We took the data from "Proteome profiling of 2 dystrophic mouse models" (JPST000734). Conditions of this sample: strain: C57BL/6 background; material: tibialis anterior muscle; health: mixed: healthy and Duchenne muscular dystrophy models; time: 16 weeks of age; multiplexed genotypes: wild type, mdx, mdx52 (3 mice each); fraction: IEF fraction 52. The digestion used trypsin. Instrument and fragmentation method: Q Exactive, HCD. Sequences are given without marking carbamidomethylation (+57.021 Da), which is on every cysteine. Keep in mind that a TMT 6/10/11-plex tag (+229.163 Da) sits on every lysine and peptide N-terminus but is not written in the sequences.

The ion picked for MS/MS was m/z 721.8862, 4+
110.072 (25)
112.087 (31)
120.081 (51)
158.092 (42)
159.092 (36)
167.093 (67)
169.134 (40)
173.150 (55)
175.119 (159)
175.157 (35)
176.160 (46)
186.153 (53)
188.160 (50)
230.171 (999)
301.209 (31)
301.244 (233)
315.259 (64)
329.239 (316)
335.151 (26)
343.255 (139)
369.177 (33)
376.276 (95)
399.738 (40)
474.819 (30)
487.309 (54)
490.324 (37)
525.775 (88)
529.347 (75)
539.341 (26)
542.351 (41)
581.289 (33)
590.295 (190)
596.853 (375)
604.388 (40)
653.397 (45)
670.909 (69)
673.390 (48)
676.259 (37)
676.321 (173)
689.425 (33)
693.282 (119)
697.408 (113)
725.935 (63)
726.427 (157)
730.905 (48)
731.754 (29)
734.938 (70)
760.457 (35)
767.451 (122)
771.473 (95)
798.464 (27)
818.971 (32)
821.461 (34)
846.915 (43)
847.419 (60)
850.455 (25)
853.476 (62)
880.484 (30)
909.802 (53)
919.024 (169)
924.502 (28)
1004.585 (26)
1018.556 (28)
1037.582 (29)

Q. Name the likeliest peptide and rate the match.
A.
1) LFTKEDILDGDEKPTCCR, probability 99%

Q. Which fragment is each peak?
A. 175.119 y1+, 335.151 y2+, 693.282 y5+, 525.775 y6++, 590.295 y7++, 676.321 y9++, 846.915 y12++, 343.255 b1+, 490.324 b2+, 474.819 b4++, 539.341 b5++, 596.853 b6++, 653.397 b7++, 767.451 b9++, 853.476 b11++, 158.092 y1-NH3+, 676.259 y5-NH3+, 581.289 y7-H2O++, 315.259 a1+, 112.087 imm. R-NH3, 120.081 imm. F, 230.171 tag ion, 847.419 y12++ 13C

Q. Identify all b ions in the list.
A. b1, b2, b4, b5, b6, b7, b9 and b11.